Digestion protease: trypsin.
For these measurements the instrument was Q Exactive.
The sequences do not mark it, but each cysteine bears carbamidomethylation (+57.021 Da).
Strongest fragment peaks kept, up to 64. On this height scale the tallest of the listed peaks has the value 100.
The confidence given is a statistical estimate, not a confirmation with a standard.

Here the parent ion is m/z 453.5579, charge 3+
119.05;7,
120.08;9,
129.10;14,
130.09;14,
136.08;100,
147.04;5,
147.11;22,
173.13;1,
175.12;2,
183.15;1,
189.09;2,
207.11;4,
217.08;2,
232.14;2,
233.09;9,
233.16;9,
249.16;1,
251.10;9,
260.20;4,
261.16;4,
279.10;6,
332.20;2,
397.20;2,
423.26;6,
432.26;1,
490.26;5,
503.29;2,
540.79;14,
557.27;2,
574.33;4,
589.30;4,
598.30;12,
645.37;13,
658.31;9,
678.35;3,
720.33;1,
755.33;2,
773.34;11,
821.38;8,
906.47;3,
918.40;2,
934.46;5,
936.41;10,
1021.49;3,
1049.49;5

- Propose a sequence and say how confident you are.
  YDTGDRIDYLK
Estimated confidence: 99%
Could also be: n/a

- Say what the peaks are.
  * 136.08 = immonium Y
* 147.11 = y1
* 129.10 = y1-H2O
* 130.09 = y1-NH3
* 540.79 = y9 2+
* 598.30 = y10 2+
* 936.41 = b8
* 251.10 = a2
* 821.38 = b7
* 279.10 = b2
* 423.26 = y3
* 490.26 = y8 2+
* 260.20 = y2
* 589.30 = y10-H2O 2+
* 918.40 = b8-H2O
* 189.09 = internal DT-CO
* 217.08 = internal DT
Probably co-isolated: FLAAAVSAR (2+), giving y1 175.12, b2 261.16, b3 332.20, y4 432.26, y5 503.29, y6 574.33, y7 645.37